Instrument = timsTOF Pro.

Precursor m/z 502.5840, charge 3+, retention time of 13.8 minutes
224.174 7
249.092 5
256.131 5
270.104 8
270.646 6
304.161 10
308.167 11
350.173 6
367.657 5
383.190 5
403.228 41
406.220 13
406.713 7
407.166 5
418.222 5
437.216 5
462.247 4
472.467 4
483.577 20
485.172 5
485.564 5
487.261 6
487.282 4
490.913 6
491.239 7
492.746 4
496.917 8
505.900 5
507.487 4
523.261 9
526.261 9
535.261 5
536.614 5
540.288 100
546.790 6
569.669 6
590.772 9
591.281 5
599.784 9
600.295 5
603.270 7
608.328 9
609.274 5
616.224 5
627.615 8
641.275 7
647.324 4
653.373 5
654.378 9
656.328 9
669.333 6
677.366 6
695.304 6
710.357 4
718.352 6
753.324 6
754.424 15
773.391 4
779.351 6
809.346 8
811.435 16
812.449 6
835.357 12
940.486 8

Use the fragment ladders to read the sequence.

With m/z 502.5840 and charge 3+, the precursor has a neutral mass of 1504.730 Da.

Start at 19.018 (water plus a proton) and follow the y series from the C-terminus:
y2 304.161: +285.143 = maybe E + R, or V + W; order not shown
y3 403.228: +99.067 = V
y4 540.288: +137.060 = H
y5 653.373: +113.085 = L/I
y6 754.424: +101.051 = T
y7 811.435: +57.011 = G
y8 940.486: +129.051 = E
Interval from the last y ion to the full peptide (MH+): 565.25 = an unassigned stretch

Take a proton (1.007) as the start and read the b series from the N-terminus:
b? 308.167: +307.160 = an unassigned stretch
b? 437.216: +129.049 = E
b? 695.304: +258.088 = possibly E + E

Given the precursor mass, the b ion at 437.216 and the y ion at 940.486 break bonds that are 129.04 apart: E

Reading, N- to C-terminus: {307.160}EEEGTLHV{285.143} (unresolved stretches are given as masses). Any L could be I.

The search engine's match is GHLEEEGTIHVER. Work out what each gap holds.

The gap of 307.160 is GHL, calculated 307.164.
The gap of 285.143 is ER, calculated 285.144.
The whole peptide comes to 1504.727 Da, against 1504.730 measured.

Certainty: high, 99%
Fragment ions: y4++ (270.646), y2 (304.161), b3 (308.167), b7-H2O++ (367.657), y3 (403.228), y7++ (406.220), b4 (437.216), y12+++ (483.577), prec-NH3+++ (496.917), y4-NH3 (523.261), y9-H2O++ (526.261), y9++ (535.261), y4 (540.288), y10-H2O++ (590.772), y10-NH3++ (591.281), y10++ (599.784), y11-H2O++ (647.324), y5 (653.373), y11++ (656.328), b6 (695.304), y6 (754.424), y7 (811.435), b8-H2O (835.357), y8 (940.486)